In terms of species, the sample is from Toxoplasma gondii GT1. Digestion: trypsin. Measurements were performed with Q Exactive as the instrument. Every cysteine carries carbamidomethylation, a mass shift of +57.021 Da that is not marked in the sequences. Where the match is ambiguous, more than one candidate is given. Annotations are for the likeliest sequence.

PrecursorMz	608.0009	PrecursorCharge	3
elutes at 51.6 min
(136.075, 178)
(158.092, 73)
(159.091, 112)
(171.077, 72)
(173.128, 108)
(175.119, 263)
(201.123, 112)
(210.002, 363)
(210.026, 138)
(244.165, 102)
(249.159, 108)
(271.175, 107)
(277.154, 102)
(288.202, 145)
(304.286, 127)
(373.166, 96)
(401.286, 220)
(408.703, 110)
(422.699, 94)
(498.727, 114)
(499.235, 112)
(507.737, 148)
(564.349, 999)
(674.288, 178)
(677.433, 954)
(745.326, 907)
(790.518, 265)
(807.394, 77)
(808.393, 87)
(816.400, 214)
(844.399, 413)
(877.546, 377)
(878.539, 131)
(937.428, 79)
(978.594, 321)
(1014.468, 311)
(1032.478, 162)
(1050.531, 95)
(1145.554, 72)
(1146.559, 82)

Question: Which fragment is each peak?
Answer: y1 +R = 175.119, y2 +L = 288.202, y3 +L = 401.286, y4 +Y = 564.349, y5 +L = 677.433, y6 +L = 790.518, y7 +S = 877.546, y8 +T = 978.594, b5 = 674.288, b6 +A = 745.326, b6++ = 373.166, b7 +V = 844.399, b7++ = 422.699, b9 +TS = 1032.478, b10 +L = 1145.554, y1-NH3 = 158.092, y2-NH3 = 271.175, b9-H2O = 1014.468, b9-H2O++ = 507.737, a7 = 816.400, int VT-CO = 173.128, int VT = 201.123, int LY-CO = 249.159, int LY = 277.154, immonium Y = 136.075, b10 13C = 1146.559

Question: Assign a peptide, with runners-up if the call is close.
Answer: CIRDEAVTSLLYLLR (99%)